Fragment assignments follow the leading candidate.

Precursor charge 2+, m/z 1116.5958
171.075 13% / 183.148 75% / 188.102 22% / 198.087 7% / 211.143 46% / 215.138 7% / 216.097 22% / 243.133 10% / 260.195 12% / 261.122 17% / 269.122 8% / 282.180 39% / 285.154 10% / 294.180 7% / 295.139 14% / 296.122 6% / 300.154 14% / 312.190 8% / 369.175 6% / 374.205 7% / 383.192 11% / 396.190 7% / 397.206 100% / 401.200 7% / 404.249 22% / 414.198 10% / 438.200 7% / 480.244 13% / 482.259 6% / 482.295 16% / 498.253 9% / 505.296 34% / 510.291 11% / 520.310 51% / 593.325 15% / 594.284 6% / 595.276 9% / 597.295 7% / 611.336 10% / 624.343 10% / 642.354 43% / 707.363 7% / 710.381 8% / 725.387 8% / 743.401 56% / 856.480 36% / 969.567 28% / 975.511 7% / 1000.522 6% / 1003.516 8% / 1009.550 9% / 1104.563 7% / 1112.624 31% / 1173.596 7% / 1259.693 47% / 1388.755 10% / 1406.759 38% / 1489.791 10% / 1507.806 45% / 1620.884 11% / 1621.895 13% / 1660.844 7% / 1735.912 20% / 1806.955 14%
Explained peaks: 260.195 -> y2, 404.249 -> y4, 505.296 -> y5, 642.354 -> y6, 743.401 -> y7, 856.480 -> y8, 969.567 -> y9, 1112.624 -> y10, 1259.693 -> y11, 1406.759 -> y12, 1507.806 -> y13, 1620.884 -> y14, 1735.912 -> y15, 1806.955 -> y16, 216.097 -> b2, 1489.791 -> b13, 624.343 -> y6-H2O, 1388.755 -> y12-H2O, 198.087 -> b2-H2O, 295.139 -> b3-H2O, 296.122 -> b3-NH3, 480.244 -> b5-NH3, 594.284 -> b6-H2O, 707.363 -> b7-H2O, 188.102 -> a2, 285.154 -> a3, 183.148 -> int(PI-CO), 211.143 -> int(PI), 215.138 -> int(LT), 282.180 -> int(PIA), 294.180 -> int(TPI-H2O), 300.154 -> int(IAD), 312.190 -> int(TPI), 396.190 -> int(TFF), 397.206 -> int(PIAD), 401.200 -> int(ADLT), 438.200 -> int(FFE[+14.0157]), 510.291 -> int(PIADL), 611.336 -> int(PIADLT), 1621.895 -> y14+i
Peptide call: NTPIADLTFFE[+14.0157]LLTHTSGLK 90%
Molecular formula: C103H162N24O31 | Calculated monoisotopic mass: 2231.1838 Da | Precursor error: -3.0 ppm | Share of listed intensity explained: 78% | Cleavages seen: 15 of 19 | Species: Flavobacterium johnsoniae | Observed mass: 2231.177 Da | Order not shown by the fragments: N1-T2, P3-I4, S17-G18, L19-K20

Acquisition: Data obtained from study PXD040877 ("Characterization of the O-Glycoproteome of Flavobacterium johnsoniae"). This sample is of Flavobacterium johnsoniae UW101 origin. The sample: strain: UW101; material: soluble fraction; extract: SDS-PAGE gel bands, trypsin digest. Peptides were generated by digestion with trypsin. MS instrument: Orbitrap Fusion Lumos.